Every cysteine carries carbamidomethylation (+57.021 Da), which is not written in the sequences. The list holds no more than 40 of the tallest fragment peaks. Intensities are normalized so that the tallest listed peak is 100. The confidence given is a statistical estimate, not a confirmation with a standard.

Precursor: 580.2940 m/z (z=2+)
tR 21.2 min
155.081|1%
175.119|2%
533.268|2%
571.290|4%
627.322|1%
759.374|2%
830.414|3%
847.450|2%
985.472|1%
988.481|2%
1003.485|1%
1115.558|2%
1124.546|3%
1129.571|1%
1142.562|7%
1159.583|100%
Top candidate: GPGTASRPSSSR (prob. 0.90)
PTMs: none
Monoisotopic mass: 1158.5741 Da
Backbone bonds with an ion: 3 of 11
Protein match: Vimentin (VIM, P08670)
Precursor neutral mass: 1158.573 Da
Termini: one end was not made by the enzyme
Order taken from the database: G1-P2, G3-R7, P8-S11
Marked peaks:
175.119  y1+
533.268  y5+
155.081  b2+
627.322  b7+
985.472  b11+
759.374  y7-NH3+
830.414  y8-NH3+
988.481  y10-NH3+
571.290  prec-H2O++
1159.583  prec+

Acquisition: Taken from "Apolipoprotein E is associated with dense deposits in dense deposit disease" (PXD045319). The biological material was derived from Homo sapiens. Sample details: material: laser-microdissected glomeruli (FFPE kidney biopsy); clinical group: C3 glomerulonephritis. Cleaved with trypsin.